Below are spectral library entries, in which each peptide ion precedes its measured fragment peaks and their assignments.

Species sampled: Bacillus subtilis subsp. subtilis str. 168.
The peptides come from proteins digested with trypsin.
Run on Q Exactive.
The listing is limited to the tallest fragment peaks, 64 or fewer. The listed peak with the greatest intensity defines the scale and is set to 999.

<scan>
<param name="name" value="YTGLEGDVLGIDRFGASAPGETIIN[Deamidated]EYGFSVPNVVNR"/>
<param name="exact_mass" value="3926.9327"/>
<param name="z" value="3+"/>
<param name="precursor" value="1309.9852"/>
<mz>698.396 1495.720 1608.802 1251.647 2980.465 1088.584 2106.062 284.125 367.161 884.500 304.129 1380.702 385.171 1822.918 3363.636 498.258 407.232 210.231 1497.706 136.076 322.139 388.230 289.164 237.124 2809.355 480.248 175.119 797.468 1794.887 265.119 736.316 1031.568 885.490 1406.683 155.082 470.260 681.373 1348.668 3493.710 192.102 1547.291 611.339 2088.045 3307.654 272.163 171.114 435.225 519.251 835.383 1664.819 247.108 311.172 1259.609 1478.697 948.469 1032.557 357.178 1349.206 875.430 143.118 1751.844 1723.859 1390.687 804.901</mz>
<intensity>999 656 470 451 382 358 244 231 224 200 192 186 181 174 132 119 108 105 102 97 92 89 87 87 83 82 81 81 68 68 66 66 62 56 52 50 47 47 45 45 44 44 44 44 42 41 40 40 40 39 39 38 36 35 35 34 33 32 30 30 30 29 29 26</intensity>
<label>"y(6)" "y(13)" "y(14)" "y(11)" "y(28)" "y(10)" "y(19)" "int PGE" "" "y(8)" "b(3)-H2O" "y(12)" "int PGET" "b(18)" "" "int PGETI" "a(4)" "" "" "immonium Y" "b(3)" "y(3)" "y(2)" "a(2)" "" "" "y(1)" "y(7)" "y(34)-H2O 2+" "b(2)" "b(7)" "y(9)" "" "" "int PG" "" "y(6)-NH3" "" "y(33)" "" "y(29) 2+" "int PGETII" "b(21)-H2O" "y(31)" "int TGL" "int GL" "b(4)" "" "b(8)" "b(16)" "b(2)-H2O" "int VPN" "" "y(13)-NH3" "b(9)" "" "int GLEG" "" "" "int GL-CO" "b(17)" "a(17)" "" "y(14) 2+"</label>
</scan>
Estimated confidence: very strong, 99%

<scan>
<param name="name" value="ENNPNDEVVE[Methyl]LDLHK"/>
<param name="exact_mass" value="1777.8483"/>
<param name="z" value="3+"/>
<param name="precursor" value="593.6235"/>
<mz>129.103 867.496 768.428 185.165 110.072 355.070 226.083 284.172 937.508 625.367 116.071 327.130 212.103 909.512 512.282 397.257 147.113 175.120 1421.736 266.161 244.093 456.173 186.088 102.056 120.081 138.091 599.377 582.274 208.072 201.124 213.160 756.397 323.100 750.416 215.139 555.243 181.061 295.105 228.135 251.150 219.134 966.562 285.010 839.409 130.087 234.145 733.402 367.201 199.072 738.367 439.149 622.319 468.259 209.057 1184.671 973.500 340.125 136.076 229.117 1037.609 1210.635 972.485 167.082 183.113</mz>
<intensity>999 610 542 431 394 367 333 322 322 321 284 267 250 240 224 222 221 218 217 213 212 210 197 191 189 183 172 164 159 155 147 144 142 129 124 123 120 120 119 116 114 112 109 109 104 102 102 99 98 98 96 95 95 95 95 94 94 93 91 80 80 78 75 75</intensity>
<label>"y(1)-H2O" "y(7)" "y(6)" "" "immonium H" "" "b(2)-H2O" "y(2)" "" "y(5)" "" "int PND" "" "" "y(4)" "y(3)" "y(1)" "" "y(12)" "y(2)-H2O" "b(2)" "int PNDE" "" "a(1)" "" "" "" "" "" "" "" "" "" "y(6)-H2O" "" "int PNDEV" "" "" "" "" "" "y(8)" "" "" "y(1)-NH3" "" "" "" "" "" "" "" "" "" "" "" "b(3)-H2O" "" "" "" "y(10)" "" "" ""</label>
</scan>
Estimated confidence: strong, 90%